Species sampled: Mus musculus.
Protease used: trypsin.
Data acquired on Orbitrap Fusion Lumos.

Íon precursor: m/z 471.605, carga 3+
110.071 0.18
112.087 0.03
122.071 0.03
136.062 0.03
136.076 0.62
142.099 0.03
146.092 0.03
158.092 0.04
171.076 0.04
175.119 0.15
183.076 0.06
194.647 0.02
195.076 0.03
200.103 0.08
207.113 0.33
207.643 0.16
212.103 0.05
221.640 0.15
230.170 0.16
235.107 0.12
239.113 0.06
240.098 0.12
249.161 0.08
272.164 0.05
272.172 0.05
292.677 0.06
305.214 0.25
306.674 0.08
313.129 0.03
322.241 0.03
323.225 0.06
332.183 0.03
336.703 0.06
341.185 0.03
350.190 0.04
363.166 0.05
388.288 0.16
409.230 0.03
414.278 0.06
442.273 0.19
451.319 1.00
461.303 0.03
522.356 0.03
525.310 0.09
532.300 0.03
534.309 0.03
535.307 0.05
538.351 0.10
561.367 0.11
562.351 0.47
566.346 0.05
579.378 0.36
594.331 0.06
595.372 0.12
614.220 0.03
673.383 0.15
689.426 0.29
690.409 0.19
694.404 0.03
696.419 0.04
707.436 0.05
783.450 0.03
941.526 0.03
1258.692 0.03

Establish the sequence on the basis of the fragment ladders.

Since the precursor at m/z 471.605 has charge 3+, its neutral mass is 1411.793 Da.

The y series goes from the C-terminus, and its starting value is water plus a proton (19.018):
y1 451.319: +432.301 = K(+304.21)
y2 538.351: +87.032 = S
y3 595.372: +57.021 = G
y4 696.419: +101.047 = T
y5 783.450: +87.031 = S
Beyond the last y ion, up to the whole peptide (MH+): 629.35 = a gap, not read here

Partial sequence: [gap 629.35]STGSK(tmtpro).

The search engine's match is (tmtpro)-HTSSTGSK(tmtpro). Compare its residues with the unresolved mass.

629.35: (tmtpro)-HTS, 629.346 by calculation
Its calculated mass is 1411.792 Da, and the precursor gives 1411.793.

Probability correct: 99%
Peak labels: 451.32: y1, 305.21: whole tag, 442.27: b1, 110.07: imm. H, 221.64: b1 2+, 595.37: y3, 538.35: y2, 525.31: b2-H2O, 306.67: b3-H2O 2+, 414.28: a1, 272.16: b2 2+, 696.42: y4, 350.19: b4-H2O 2+, 783.45: y5